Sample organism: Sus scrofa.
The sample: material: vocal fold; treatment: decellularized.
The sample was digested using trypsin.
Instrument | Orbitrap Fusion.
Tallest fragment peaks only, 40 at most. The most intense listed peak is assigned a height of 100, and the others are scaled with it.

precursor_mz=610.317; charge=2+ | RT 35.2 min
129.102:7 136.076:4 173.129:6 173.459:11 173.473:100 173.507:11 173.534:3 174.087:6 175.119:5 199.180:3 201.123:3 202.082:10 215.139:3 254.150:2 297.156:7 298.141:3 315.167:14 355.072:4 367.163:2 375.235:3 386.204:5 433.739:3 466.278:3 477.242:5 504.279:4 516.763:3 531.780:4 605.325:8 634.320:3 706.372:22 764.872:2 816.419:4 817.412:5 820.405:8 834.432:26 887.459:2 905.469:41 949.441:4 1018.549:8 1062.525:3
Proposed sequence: NSLAQTTESLR
Estimated probability: 0.99
Molecular formula: C49H86N16O20 | Calculated monoisotopic mass: 1218.6204 Da | Matched intensity: 49% | Backbone bonds with an ion: 8 of 10 | Precursor neutral mass: 1218.619 Da | Residues the ladder does not order: N1-S2, S9-L10
What each peak is:
m/z 173.13: internal SL-CO
m/z 174.09: a2
m/z 175.12: y1
m/z 201.12: internal SL
m/z 202.08: b2
m/z 297.16: b3-H2O
m/z 298.14: b3-NH3
m/z 315.17: b3
m/z 375.24: y3
m/z 386.20: b4
m/z 504.28: y4
m/z 605.33: y5
m/z 706.37: y6
m/z 816.42: y7-H2O
m/z 817.41: y7-NH3
m/z 834.43: y7
m/z 887.46: y8-H2O
m/z 905.47: y8
m/z 1018.55: y9